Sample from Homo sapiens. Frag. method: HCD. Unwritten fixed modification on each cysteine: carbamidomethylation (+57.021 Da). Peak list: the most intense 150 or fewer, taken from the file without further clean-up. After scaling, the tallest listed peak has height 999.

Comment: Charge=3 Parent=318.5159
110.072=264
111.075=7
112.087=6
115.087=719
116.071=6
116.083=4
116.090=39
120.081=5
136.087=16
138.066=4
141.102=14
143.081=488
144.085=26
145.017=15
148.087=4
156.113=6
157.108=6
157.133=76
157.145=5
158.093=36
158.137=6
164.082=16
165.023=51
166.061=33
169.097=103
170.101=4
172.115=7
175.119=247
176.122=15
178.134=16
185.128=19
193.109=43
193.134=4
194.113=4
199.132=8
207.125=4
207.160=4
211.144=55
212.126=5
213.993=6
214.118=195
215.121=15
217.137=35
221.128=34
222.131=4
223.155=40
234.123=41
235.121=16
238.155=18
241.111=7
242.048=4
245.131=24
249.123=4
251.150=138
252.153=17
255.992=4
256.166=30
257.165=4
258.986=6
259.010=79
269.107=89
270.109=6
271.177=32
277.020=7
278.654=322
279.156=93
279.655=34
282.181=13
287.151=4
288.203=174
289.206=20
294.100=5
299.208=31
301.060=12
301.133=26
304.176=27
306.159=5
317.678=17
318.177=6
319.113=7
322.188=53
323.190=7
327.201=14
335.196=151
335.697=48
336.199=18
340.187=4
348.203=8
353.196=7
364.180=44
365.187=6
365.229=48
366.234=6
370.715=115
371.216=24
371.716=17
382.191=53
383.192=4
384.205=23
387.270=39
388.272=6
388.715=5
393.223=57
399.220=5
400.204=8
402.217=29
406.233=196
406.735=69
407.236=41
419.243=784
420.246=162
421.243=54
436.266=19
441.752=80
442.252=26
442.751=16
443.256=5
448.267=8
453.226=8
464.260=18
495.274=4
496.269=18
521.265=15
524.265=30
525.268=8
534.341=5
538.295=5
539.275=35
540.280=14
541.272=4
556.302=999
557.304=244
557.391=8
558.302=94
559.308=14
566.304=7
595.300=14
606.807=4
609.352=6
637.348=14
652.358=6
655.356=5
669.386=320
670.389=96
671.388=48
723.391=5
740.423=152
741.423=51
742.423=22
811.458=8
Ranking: {"AAAALHMLR": "secure, 99%"}
Monoisotopic mass: 952.5277 Da
Error: -1.9 ppm
Share of listed intensity explained: 85%
Bond coverage: 8 of 8
Peak assignments:
110.072 imm(H)
111.075 imm(H) isotope
112.087 imm(R-NH3)
115.087 a2+
116.090 a2+ isotope
143.081 b2+
144.085 b2+ isotope
157.108 y1-H2O+
157.133 int. AL-CO
158.093 y1-NH3+
158.137 int. AL-CO isotope
175.119 y1+
176.122 y1+ isotope
185.128 int. AL
214.118 b3+
215.121 b3+ isotope
217.137 int. ML-CO
223.155 int. LH-CO
241.111 int. HM-CO
245.131 int. ML
251.150 int. LH
252.153 int. LH isotope
256.166 int. AAL
269.107 int. HM
270.109 int. HM isotope
271.177 y2-NH3+
278.654 y4++
279.156 y4++ isotope
279.655 y4++ 2nd isotope
288.203 y2+
289.206 y2+ isotope
322.188 int. ALH
323.190 int. ALH isotope
327.201 int. AAAL
335.196 y5++
335.697 y5++ isotope
336.199 y5++ 2nd isotope
370.715 y6++
371.216 y6++ isotope
371.716 y6++ 2nd isotope
382.191 int. LHM
383.192 int. LHM isotope
393.223 int. AALH
402.217 y3-NH3+
406.233 y7++
406.735 y7++ isotope
407.236 y7++ 2nd isotope
419.243 y3+
420.246 y3+ isotope
441.752 y8++
442.252 y8++ isotope
442.751 y8++ 2nd isotope
443.256 y8++ 3rd isotope
453.226 int. ALHM
495.274 int. LHML
538.295 y4-H2O+
539.275 y4-NH3+
540.280 y4-NH3+ isotope
556.302 y4+
557.304 y4+ isotope
558.302 y4+ 2nd isotope
559.308 y4+ 3rd isotope
652.358 y5-NH3+
669.386 y5+
670.389 y5+ isotope
671.388 y5+ 2nd isotope
723.391 y6-NH3+
740.423 y6+
741.423 y6+ isotope
742.423 y6+ 2nd isotope
811.458 y7+